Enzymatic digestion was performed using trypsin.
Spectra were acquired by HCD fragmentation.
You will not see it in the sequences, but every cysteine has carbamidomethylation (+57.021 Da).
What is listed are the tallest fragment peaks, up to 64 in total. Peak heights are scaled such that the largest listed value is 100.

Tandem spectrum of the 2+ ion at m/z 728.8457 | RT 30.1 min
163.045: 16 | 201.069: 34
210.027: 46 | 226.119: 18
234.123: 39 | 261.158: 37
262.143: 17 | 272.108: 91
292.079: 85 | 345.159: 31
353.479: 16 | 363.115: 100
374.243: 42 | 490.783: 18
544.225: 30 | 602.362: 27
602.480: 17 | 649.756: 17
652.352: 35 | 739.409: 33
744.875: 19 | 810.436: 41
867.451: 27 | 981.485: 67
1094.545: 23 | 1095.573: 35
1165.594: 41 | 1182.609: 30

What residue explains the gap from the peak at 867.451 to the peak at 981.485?
Between the peaks lies a gap of 114.034, matching asparagine (N), for which the residue mass is 114.043.

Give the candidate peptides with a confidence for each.
1. MCAINGGTFMLNK, high, 99%

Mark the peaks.
  261.158 y2 +NK
  374.243 y3 +L
  652.352 y5 +FM
  867.451 y8 +GGT
  981.485 y9 +N
  1094.545 y10 +I
  1165.594 y11 +A
  292.079 b2 +MC
  363.115 b3 +A
  345.159 internal-CAI

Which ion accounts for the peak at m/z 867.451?
The signal at m/z 867.451 is annotated y8: the last 8 residues (GGTFMLNK), charge 1+.

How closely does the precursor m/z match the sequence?
The mass error is +6.6 ppm, as the calculated m/z is 728.8409.